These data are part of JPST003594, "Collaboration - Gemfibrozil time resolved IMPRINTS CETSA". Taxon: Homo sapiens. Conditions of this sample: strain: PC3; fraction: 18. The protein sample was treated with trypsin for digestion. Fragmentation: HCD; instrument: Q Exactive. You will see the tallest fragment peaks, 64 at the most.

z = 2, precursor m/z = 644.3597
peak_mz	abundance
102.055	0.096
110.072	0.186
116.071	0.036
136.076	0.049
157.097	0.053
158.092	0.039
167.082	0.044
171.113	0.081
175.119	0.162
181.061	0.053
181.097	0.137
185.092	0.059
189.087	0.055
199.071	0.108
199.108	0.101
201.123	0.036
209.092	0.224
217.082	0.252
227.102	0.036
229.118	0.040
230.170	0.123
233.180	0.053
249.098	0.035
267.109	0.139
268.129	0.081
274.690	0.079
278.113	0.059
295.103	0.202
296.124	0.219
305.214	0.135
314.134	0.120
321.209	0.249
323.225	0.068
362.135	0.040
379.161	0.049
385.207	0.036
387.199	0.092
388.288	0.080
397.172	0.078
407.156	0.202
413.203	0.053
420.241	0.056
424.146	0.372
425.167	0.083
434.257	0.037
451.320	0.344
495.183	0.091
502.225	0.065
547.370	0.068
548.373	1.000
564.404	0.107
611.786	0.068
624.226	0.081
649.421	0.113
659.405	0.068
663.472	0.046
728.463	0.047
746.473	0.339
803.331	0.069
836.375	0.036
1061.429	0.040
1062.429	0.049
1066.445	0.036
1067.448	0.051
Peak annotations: {"y1": 451.32, "y2": 548.37, "y3": 649.42, "y4": 746.47, "b2": 227.10, "b3": 314.13, "y4-H2O": 728.46, "b2-H2O": 209.09, "b3-H2O": 296.12, "b4-H2O": 425.17, "a1": 102.06, "a2": 199.11, "PSEV internal": 413.20, "tag ion": 305.21}
ID: EPSEVPTPK[TMTpro] [confident]
Chemical formula: C51[13C]7H95N11[15N]2O19
Monoisotopic mass: 1286.7043 Da
Source protein: High mobility group protein HMG-I/HMG-Y (HMGA1, P17096)
Residues: 47-55
Organism: Homo sapiens